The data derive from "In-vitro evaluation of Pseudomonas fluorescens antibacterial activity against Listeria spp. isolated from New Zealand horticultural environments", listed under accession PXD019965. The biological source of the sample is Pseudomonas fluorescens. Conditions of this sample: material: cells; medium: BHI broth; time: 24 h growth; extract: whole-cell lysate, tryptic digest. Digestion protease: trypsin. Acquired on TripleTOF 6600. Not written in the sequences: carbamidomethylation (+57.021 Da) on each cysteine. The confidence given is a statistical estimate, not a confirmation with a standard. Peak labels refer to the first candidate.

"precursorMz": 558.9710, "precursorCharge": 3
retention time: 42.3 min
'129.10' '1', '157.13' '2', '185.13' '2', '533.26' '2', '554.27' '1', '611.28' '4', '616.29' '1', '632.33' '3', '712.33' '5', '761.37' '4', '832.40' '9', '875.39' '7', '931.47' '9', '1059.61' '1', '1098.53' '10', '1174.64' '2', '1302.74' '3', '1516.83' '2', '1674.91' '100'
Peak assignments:
y1-H2O	129.10
b6	616.29
y10	1059.61
y11	1174.64
y12	1302.74
y14	1516.83
Call: ASDVKDTSLRVPTGTK (confidence 0.90)
Elemental formula: C70H123N21O26
Intensity explained: 7%
Cleavages seen: 4 of 15
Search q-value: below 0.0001
From protein: DNA-directed RNA polymerase subunit beta (rpoB, Q3K5Y1)
Position in protein: 915-930
Measured neutral mass: 1673.891 Da
Residues the ladder does not order: A1-S2, D3-V4, T7-K16